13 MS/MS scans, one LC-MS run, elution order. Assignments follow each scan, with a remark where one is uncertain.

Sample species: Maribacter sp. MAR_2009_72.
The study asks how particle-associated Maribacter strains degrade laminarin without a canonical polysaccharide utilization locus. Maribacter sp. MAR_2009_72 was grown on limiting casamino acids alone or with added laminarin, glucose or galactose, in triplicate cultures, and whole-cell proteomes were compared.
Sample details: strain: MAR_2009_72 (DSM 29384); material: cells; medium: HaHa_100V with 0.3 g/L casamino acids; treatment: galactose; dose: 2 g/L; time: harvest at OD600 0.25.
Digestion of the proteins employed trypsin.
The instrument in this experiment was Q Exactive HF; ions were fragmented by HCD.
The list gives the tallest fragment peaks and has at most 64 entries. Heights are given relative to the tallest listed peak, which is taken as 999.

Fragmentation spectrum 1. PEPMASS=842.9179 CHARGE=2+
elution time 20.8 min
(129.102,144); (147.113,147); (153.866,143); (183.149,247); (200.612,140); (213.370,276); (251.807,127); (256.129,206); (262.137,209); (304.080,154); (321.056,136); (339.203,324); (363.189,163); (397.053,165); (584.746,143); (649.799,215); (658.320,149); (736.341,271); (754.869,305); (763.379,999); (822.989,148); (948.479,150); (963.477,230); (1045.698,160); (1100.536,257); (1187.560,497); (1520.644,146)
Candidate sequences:
  SAPIQSHNISASGATDK via the M+1 peak - 0.99
Molecular formula: C69H114N22O27 | Calculated mass: 1682.8224 Da | Backbone bonds with an ion: 10 of 16
Labelled peaks:
129.102,y1-H2O
147.113,y1
256.129,b3
262.137,y2
339.203,internal-PIQ
363.189,y3
649.799,y13-NH3^2
658.320,y13^2
736.341,y8
754.869,y15-NH3^2
763.379,y15^2
948.479,b9
963.477,y10
1100.536,y11
1187.560,y12

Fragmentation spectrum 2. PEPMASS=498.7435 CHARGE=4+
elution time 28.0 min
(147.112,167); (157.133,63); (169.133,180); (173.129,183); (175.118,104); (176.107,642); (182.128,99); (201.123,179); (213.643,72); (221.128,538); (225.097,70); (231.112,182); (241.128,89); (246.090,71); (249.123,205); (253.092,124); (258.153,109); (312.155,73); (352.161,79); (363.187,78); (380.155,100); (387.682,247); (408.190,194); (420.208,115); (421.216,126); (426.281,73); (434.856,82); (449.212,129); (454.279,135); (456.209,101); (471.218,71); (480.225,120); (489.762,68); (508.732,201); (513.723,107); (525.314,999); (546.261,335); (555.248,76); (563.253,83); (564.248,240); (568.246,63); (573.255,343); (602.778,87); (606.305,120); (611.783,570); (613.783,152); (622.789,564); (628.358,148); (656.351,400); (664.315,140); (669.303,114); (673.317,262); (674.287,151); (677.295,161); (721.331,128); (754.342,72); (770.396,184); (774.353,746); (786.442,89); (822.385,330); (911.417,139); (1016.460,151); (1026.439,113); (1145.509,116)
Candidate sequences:
  TRPVAMNPVDHPMGGGE(me)GR - 0.85
Molecular formula: C82H134N28O26S2 | Calculated mass: 1990.9465 Da | Backbone bonds with an ion: 12 of 18
Labelled peaks:
175.118,y1
225.097,internal-DH-CO
241.128,b2-NH3
246.090,internal-MN
253.092,internal-DH
258.153,b2
312.155,internal-PVD
352.161,internal-VDH
387.682,y8^2
408.190,y12^3
426.281,a4
449.212,internal-PVDH
454.279,b4
456.209,y9^2
513.723,y10^2
525.314,b5
546.261,y6
563.253,y11^2
602.778,y12-H2O^2
611.783,y12^2
628.358,a6
656.351,b6
677.295,y7
770.396,b7
774.353,y8
911.417,y9
1026.439,y10

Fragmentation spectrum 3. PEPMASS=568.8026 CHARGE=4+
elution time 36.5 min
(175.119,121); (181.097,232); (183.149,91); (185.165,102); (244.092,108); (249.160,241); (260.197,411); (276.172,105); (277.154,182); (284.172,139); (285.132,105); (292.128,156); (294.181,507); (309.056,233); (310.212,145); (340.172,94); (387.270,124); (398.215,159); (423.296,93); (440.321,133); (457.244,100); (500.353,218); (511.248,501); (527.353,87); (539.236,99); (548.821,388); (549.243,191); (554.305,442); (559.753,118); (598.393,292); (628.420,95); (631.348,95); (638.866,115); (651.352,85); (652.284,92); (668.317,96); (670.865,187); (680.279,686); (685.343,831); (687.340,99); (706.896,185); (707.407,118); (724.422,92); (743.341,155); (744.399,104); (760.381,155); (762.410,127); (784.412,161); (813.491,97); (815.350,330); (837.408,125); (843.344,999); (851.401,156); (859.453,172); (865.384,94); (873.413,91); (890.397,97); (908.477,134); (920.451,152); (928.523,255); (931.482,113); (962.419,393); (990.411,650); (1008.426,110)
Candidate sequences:
  KVVISAPSKDAPM(ox)FVMGVNHK via the M+1 peak - 0.99
Molecular formula: C101H167N27O28S2 | Calculated mass: 2270.1915 Da | Backbone bonds with an ion: 10 of 20
Labelled peaks:
284.172,y2
310.212,b3-NH3
398.215,y3
423.296,b4-NH3
440.321,b4
527.353,b5
548.821,b11^2
554.305,y5
598.393,b6
668.317,y6-NH3
670.865,b13^2
685.343,y6
744.399,b14^2
784.412,y7
837.408,y15^2
859.453,b16^2
931.482,y8

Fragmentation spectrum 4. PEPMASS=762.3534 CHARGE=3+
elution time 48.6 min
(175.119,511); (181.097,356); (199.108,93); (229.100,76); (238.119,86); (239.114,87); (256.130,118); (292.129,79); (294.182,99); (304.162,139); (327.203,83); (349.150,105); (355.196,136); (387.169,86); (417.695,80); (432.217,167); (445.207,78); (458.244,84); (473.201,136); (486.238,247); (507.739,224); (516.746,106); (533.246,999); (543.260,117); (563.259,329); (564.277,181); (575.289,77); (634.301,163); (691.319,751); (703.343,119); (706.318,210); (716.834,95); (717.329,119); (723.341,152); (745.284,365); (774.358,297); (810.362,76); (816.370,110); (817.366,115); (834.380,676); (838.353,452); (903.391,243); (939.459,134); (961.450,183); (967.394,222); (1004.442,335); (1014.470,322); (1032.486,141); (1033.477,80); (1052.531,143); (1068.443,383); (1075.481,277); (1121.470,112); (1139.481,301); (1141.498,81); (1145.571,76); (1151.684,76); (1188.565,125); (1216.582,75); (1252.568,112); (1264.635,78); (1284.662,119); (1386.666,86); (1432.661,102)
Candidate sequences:
  MPSAVGYQPTLATEM(ox)GAMQER via the M+1 peak - 0.98
Molecular formula: C95H154N26O33S3 | Calculated mass: 2283.0334 Da | Backbone bonds with an ion: 17 of 20
Labelled peaks:
175.119,y1
181.097,internal-PT-H2O
199.108,internal-PT
229.100,b2
238.119,internal-PSA-H2O
256.130,internal-PSA
292.129,internal-YQ
304.162,y2
349.150,internal-GYQ
355.196,internal-PSAV
387.169,b4
432.217,y3
458.244,a5
486.238,b5
543.260,b6
563.259,y4
634.301,y5
691.319,y6
706.318,b7
716.834,y13-H2O^2
717.329,y13-NH3^2
774.358,y7-CH4SO
816.370,b8-H2O
817.366,b8-H2O iso1
834.380,b8
838.353,y7
967.394,y8
1004.442,y9-CH4SO
1014.470,b10-H2O
1032.486,b10
1068.443,y9
1075.481,y10-CH4SO
1121.470,y10-H2O
1139.481,y10
1145.571,b11
1188.565,y11-CH4SO
1252.568,y11
1386.666,y13-CH4SO
1432.661,y13-H2O

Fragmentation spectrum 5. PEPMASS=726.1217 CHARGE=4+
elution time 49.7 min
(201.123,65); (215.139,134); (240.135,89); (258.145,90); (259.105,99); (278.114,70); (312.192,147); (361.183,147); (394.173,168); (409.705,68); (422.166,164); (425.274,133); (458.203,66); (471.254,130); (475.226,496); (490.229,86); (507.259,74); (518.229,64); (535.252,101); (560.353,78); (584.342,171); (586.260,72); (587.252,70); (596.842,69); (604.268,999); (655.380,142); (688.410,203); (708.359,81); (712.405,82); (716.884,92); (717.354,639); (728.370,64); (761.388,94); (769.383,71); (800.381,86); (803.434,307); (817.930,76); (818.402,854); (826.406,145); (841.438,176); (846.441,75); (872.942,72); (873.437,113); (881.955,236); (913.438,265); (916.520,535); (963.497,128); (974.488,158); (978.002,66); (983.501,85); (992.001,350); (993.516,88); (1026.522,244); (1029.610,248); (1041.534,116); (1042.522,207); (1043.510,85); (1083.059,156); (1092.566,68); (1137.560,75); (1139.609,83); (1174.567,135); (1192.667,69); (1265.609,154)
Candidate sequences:
  KENVIAGESGGITQHIGAYGVTLENGER via the M+2 peak - 0.99
Molecular formula: C123H199N37O44 | Calculated mass: 2898.4472 Da | Backbone bonds with an ion: 19 of 27
Labelled peaks:
201.123,internal-VT
215.139,internal-IT
240.135,b2-H2O
258.145,b2
361.183,y3
409.705,y7^2
458.203,y4-NH3
471.254,b4
475.226,y4
584.342,b5
586.260,y5-H2O
587.252,y5-NH3
604.268,y5
655.380,b6
712.405,b7
717.354,y6
728.370,b22^3
761.388,b15^2
800.381,y7-H2O
817.930,b16^2
818.402,y7
841.438,b8
846.441,b17^2
872.942,y16^2
873.437,b18-NH3^2
881.955,b18^2
963.497,b19^2
974.488,y9
983.501,b20-NH3^2
992.001,b20^2
1041.534,b21^2
1042.522,b11
1083.059,b22-H2O^2
1137.560,y10
1139.609,b23-H2O^2
1265.609,y12

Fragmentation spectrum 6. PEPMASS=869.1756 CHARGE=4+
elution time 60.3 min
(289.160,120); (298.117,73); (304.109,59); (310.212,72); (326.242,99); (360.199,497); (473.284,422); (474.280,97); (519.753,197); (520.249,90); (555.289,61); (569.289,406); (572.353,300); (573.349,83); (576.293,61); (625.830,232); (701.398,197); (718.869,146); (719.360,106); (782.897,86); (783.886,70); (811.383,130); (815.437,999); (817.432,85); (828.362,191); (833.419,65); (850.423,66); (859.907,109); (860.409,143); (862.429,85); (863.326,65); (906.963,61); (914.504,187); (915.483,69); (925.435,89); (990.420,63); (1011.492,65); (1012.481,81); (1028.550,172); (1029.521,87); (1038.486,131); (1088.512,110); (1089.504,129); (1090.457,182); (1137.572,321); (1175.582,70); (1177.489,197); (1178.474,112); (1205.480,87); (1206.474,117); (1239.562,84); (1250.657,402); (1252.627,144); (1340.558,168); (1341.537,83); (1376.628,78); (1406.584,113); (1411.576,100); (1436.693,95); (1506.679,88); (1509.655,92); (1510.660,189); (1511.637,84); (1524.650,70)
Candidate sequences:
  GKHDDQFPLVIWQTGSGTQSNM(ox)NVNEVIANR via the M+2 peak - 0.90
Molecular formula: C148H231N45O50S | Calculated mass: 3470.6637 Da | Backbone bonds with an ion: 16 of 30
Labelled peaks:
289.160,y2
310.212,internal-PLV
326.242,internal-LVI
360.199,y3
473.284,y4
519.753,b9^2
569.289,b10^2
572.353,y5
625.830,b11^2
701.398,y6
718.869,b12^2
782.897,b13^2
815.437,y7
828.362,b7
833.419,b14^2
914.504,y8
1028.550,y9
1038.486,b9
1137.572,b10
1175.582,y10
1250.657,b11

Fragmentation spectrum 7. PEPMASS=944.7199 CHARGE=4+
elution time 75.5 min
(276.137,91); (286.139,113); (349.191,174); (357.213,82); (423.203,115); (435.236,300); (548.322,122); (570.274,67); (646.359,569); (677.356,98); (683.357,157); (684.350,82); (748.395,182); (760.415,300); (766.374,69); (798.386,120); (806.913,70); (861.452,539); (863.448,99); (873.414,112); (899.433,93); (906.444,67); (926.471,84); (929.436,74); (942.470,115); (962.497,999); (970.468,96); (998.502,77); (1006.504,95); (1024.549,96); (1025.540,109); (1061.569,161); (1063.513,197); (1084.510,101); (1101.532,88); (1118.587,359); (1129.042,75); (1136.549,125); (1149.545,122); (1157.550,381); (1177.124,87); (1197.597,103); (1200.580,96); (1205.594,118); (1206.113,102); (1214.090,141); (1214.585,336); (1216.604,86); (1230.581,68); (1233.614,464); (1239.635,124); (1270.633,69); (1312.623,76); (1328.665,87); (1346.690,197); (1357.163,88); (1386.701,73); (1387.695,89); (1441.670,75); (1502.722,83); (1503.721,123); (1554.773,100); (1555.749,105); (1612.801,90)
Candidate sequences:
  M(ox)KFFIDTANLDEIKEAQDMGILDGVTTNPSLMAK via the M+3 peak - 0.99
Molecular formula: C164H266N40O55S3 | Calculated mass: 3771.8409 Da | Backbone bonds with an ion: 26 of 33
Labelled peaks:
276.137,b2
286.139,internal-LDG
349.191,y3
423.203,b3
570.274,b4
646.359,y6
683.357,b5
760.415,y7
798.386,b6
861.452,y8
873.414,y17-NH3^2
899.433,b7
906.444,b15^2
942.470,a8
962.497,y9
970.468,b8
1061.569,y10
1063.513,b18^2
1084.510,b9
1101.532,y21-NH3^2
1118.587,y11
1129.042,b19^2
1157.550,b20^2
1197.597,b10
1214.090,b21^2
1214.585,b21^2 iso1
1216.604,y12-NH3
1233.614,y12
1270.633,b22^2
1312.623,b11
1346.690,y13
1441.670,b12
1554.773,b13
1555.749,b28-NH3^2
1612.801,b29^2

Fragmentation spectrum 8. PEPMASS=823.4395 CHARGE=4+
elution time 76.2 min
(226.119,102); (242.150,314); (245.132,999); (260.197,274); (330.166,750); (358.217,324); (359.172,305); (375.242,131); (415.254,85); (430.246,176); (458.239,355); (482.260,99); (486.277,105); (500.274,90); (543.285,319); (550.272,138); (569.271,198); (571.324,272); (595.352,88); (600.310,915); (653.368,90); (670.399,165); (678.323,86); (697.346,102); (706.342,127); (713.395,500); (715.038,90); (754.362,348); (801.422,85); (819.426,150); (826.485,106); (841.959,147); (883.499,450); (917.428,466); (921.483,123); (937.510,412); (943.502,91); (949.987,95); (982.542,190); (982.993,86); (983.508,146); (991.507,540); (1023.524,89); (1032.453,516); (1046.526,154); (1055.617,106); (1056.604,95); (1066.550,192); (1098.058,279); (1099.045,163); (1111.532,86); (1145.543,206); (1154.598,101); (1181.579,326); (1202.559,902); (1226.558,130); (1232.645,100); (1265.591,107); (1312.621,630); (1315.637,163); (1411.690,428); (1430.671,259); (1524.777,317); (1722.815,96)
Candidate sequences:
  AYDDKLLYEDLNFKLPQAGIVGIIGPNGAGK via the M+1 peak - 0.90
Molecular formula: C151H237N37O45 | Calculated mass: 3288.7394 Da | Backbone bonds with an ion: 11 of 30
Labelled peaks:
242.150,internal-AGI
543.285,y6
600.310,y7
706.342,b6
713.395,y8
801.422,b7-H2O
819.426,b7
826.485,y9
883.499,y10
1098.058,b19^2
1111.532,b9
1154.598,b20^2
1226.558,b10
1232.645,b22^2

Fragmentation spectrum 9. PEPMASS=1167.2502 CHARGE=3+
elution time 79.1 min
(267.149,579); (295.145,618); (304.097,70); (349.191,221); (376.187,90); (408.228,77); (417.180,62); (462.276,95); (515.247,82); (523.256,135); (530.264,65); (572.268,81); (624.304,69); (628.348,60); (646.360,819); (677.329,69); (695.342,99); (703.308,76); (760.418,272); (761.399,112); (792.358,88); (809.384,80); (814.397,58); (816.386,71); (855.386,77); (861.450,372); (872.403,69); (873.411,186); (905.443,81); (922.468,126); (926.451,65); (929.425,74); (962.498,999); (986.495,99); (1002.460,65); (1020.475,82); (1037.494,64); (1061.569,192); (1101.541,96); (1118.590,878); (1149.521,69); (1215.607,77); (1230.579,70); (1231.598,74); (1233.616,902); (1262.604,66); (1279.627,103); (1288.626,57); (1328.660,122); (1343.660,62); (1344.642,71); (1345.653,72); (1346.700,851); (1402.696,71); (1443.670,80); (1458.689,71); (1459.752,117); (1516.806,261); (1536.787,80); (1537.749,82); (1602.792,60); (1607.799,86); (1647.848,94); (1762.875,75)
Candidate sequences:
  FFIDTANLDEIKEAQDMGILDGVTTNPSLMAK via the M+2 peak - 0.80
  FFIDTANLDEIKEAQ(deam)DMGILDGVTTNPSLMAK via the M+1 peak - 0.15
Either deamidation, or the instrument picked a heavier isotope.
Labelled peaks (top candidate):
267.149,a2
295.145,b2
304.097,internal-DMG
349.191,y3
376.187,internal-FID
408.228,b3
417.180,internal-DMGI
462.276,y4
523.256,b4
624.304,b5
628.348,y6-H2O
646.360,y6
677.329,b6-H2O
695.342,b6
792.358,b7-NH3
809.384,b7
861.450,y8
905.443,b8-NH3
922.468,b8
962.498,y9
1020.475,b9-NH3
1037.494,b9
1061.569,y10
1118.590,y11
1149.521,b10-NH3
1215.607,y12-H2O
1233.616,y12
1262.604,b11-NH3
1279.627,b11
1288.626,y24^2
1346.700,y13
1516.806,y15
1607.799,b14
1647.848,y16
1762.875,y17

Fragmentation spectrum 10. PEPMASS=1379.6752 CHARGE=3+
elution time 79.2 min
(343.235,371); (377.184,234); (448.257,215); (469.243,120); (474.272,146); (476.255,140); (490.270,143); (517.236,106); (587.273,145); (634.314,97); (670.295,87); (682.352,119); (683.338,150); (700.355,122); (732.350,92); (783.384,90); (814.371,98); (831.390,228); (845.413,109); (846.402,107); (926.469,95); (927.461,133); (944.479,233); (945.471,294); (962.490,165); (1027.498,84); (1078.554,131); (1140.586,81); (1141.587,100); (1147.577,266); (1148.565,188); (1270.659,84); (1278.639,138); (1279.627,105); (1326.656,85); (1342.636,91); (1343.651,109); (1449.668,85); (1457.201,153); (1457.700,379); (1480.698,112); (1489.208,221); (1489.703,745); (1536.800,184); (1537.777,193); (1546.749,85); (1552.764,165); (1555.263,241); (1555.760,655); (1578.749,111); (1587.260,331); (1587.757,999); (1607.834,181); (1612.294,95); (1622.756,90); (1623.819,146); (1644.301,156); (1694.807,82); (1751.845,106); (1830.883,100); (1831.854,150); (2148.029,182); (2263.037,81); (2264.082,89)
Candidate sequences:
  YVGGVSANTLPVPM(ox)MNIIN(deam)GGSHSDAPIAFQEFMVMPVK via the M+1 peak - 0.85
  YVGGVSANTLPVPM(ox)MN(deam)IINGGSHSDAPIAFQEFMVMPVK via the M+1 peak - 0.05
Molecular formula: C184H287N45O55S4 | Calculated mass: 4134.9927 Da | Backbone bonds with an ion: 15 of 38
Labelled peaks (top candidate):
343.235,y3
377.184,b4
448.257,a5
474.272,y4
476.255,b5
634.314,b7
831.390,b9-H2O
944.479,b10-H2O
945.471,b10-NH3
962.490,b10
1140.586,b12-H2O
1141.587,b12-NH3
1326.656,y11
1457.700,y27-CH4SO^2
1480.698,y27-H2O^2
1489.703,y27^2
1536.800,y13
1555.760,y29-CH4SO^2
1578.749,b31^2
1587.757,y29^2
1607.834,y14
1612.294,y30-CH4SO^2
1644.301,y30^2
1694.807,y31^2
1751.845,y32^2
1830.883,y34^2
1831.854,b35^2
2148.029,y20
2263.037,y21

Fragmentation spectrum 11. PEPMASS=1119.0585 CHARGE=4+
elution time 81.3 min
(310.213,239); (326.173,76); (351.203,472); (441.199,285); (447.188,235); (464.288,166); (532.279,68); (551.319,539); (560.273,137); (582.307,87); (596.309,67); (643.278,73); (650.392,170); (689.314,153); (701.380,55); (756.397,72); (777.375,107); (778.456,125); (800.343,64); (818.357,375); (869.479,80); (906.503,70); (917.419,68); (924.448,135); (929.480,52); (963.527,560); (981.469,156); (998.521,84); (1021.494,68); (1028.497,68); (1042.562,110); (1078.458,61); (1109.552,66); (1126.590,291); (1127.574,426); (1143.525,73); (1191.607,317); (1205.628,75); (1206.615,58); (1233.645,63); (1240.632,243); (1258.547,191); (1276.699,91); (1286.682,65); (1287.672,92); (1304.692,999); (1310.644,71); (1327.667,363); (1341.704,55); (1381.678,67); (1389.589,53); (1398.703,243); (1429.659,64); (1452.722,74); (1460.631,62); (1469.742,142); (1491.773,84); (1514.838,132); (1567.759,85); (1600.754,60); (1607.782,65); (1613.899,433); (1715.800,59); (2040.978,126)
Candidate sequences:
  VYKEEQFGPIIPIVPFSDIEEPLDDMAASNYGQQVSLFGK via the M+2 peak - 0.99
Molecular formula: C205H308N46O64S | Calculated mass: 4470.1981 Da | Backbone bonds with an ion: 21 of 39
Labelled peaks:
310.213,internal-PIV
326.173,internal-PLD
351.203,y3
441.199,internal-PLDD
447.188,internal-PFSD
464.288,y4
551.319,y5
560.273,internal-PFSDI
596.309,b10^2
643.278,internal-PLDDMA
650.392,y6
689.314,internal-PFSDIE
701.380,b12^2
777.375,b6
906.503,y8
924.448,b7
963.527,y9
981.469,b8
1126.590,y10
1191.607,b10
1240.632,y11
1276.699,a11
1286.682,b11-H2O
1287.672,b11-NH3
1304.692,b11
1310.644,y12-NH3
1327.667,y12
1381.678,y13-NH3
1398.703,y13
1429.659,y26^2
1452.722,y14-NH3
1469.742,y14
1514.838,b13
1607.782,b29-NH3^2
1613.899,b14
1715.800,y16
2040.978,y19

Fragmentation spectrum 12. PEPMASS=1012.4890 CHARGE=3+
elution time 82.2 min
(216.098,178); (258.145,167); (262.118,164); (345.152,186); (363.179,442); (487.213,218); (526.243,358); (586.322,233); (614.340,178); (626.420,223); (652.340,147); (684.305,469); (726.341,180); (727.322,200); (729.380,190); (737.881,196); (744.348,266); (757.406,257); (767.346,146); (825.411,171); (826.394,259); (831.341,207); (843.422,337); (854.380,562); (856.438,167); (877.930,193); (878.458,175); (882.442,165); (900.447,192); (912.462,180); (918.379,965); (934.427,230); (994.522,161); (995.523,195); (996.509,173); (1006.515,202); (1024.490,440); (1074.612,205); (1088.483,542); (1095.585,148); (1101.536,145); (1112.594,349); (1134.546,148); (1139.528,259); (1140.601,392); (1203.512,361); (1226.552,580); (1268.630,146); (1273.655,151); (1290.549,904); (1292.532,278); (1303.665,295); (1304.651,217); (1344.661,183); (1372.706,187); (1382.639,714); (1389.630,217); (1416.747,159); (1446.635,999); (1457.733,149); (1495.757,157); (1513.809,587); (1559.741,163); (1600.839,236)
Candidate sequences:
  TGVNDSGLVGLVFNTIGVSDGISM(ox)GTYGMR via the M+2 peak - 0.55
  TGVNDSGLVGLVFN(deam)TIGVSDGISM(ox)GTYGMR via the M+1 peak - 0.40
Either deamidation, or the instrument picked a heavier isotope.
Labelled peaks (top candidate):
216.098,internal-NT
258.145,b3
262.118,internal-FN
363.179,y3
487.213,b5
526.243,y4
684.305,y6
726.341,b8-H2O
727.322,b8-NH3
744.348,b8
767.346,y7-CH4SO
825.411,b9-H2O
826.394,b9-NH3
831.341,y7
843.422,b9
854.380,y8-CH4SO
882.442,b10-H2O
900.447,b10
918.379,y8
995.523,b11-H2O
996.509,b11-NH3
1024.490,y10-CH4SO
1088.483,y10
1095.585,b12-NH3
1112.594,b12
1203.512,y11
1226.552,y12-CH4SO
1290.549,y12
1382.639,y14-CH4SO
1389.630,y13
1446.635,y14
1457.733,b15-NH3
1559.741,y15

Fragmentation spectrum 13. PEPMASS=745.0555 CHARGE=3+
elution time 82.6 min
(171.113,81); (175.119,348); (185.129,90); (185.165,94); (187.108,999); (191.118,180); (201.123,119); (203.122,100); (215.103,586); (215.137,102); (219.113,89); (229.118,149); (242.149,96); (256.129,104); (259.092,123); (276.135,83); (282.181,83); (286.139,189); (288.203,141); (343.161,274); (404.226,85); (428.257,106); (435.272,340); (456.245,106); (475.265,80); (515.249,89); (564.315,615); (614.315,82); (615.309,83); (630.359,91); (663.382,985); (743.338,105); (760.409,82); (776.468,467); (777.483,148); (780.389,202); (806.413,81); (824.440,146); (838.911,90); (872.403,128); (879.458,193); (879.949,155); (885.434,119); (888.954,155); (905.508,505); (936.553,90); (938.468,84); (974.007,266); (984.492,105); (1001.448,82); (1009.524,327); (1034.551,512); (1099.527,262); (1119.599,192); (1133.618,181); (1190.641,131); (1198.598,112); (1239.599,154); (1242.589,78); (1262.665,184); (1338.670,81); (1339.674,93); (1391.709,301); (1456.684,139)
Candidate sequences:
  DVAGLEGAKEEVEEIVEFLR via the M+1 peak - 0.99
Molecular formula: C98H158N24O35 | Calculated mass: 2231.1321 Da | Backbone bonds with an ion: 17 of 19
Labelled peaks:
171.113,internal-VA
175.119,y1
187.108,a2
201.123,internal-EV-CO
215.103,b2
229.118,internal-EV
242.149,internal-AGL
259.092,internal-EE
286.139,b3
288.203,y2
343.161,b4
435.272,y3
456.245,b5
564.315,y4
663.382,y5
760.409,y12^2
776.468,y6
824.440,y14^2
879.949,y15-H2O^2
888.954,y15^2
905.508,y7
974.007,y17^2
1009.524,y18^2
1034.551,y8
1099.527,b11
1133.618,y9
1198.598,b12
1262.665,y10
1391.709,y11
1456.684,b14